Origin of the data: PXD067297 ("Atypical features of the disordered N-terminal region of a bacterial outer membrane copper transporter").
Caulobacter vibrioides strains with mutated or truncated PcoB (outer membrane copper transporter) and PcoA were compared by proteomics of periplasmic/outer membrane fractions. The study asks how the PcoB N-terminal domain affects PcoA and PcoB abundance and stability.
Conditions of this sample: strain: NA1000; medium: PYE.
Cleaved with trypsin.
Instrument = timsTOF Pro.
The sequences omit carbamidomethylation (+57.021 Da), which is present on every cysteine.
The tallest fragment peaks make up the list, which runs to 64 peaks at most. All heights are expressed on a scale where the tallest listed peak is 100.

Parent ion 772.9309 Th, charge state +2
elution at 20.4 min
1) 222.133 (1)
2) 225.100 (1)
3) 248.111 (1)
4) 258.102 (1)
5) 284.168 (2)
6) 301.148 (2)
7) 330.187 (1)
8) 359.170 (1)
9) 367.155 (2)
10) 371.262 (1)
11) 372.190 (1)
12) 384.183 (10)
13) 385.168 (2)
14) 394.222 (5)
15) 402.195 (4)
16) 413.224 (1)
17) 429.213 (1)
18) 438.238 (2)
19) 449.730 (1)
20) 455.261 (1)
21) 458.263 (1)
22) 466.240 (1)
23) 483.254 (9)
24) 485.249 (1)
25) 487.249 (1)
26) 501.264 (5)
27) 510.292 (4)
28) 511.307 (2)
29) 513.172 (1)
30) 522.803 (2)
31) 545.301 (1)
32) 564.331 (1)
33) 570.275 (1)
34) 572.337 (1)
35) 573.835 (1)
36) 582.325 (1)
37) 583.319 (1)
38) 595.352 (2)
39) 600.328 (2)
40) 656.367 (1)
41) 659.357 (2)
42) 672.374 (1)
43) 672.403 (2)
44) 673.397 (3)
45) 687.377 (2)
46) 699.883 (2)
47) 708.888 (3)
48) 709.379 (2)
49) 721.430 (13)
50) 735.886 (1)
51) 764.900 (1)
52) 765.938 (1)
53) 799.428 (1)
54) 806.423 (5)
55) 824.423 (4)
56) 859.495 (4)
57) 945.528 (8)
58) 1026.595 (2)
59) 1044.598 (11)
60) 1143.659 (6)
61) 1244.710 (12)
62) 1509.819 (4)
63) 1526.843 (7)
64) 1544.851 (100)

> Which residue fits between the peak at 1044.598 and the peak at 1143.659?
Gap: 99.061 | Match: valine (V) | Residue mass: 99.068

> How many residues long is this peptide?
A total of 14 residues.

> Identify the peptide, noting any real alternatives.
SNVTVVSHPLVQHK, very strong

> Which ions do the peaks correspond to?
  284.168 y2
  301.148 b3
  384.183 b4-H2O
  385.168 b4-NH3
  394.222 y3-H2O
  402.195 b4
  483.254 b5-H2O
  501.264 b5
  511.307 y4
  522.803 y9++
  572.337 y10++
  582.325 b6-H2O
  583.319 b6-NH3
  600.328 b6
  672.403 y12++
  687.377 b7
  699.883 b13++
  721.430 y6
  806.423 b8-H2O
  824.423 b8
  945.528 y8
  1026.595 y9-H2O
  1044.598 y9
  1143.659 y10
  1244.710 y11
  1544.851 precursor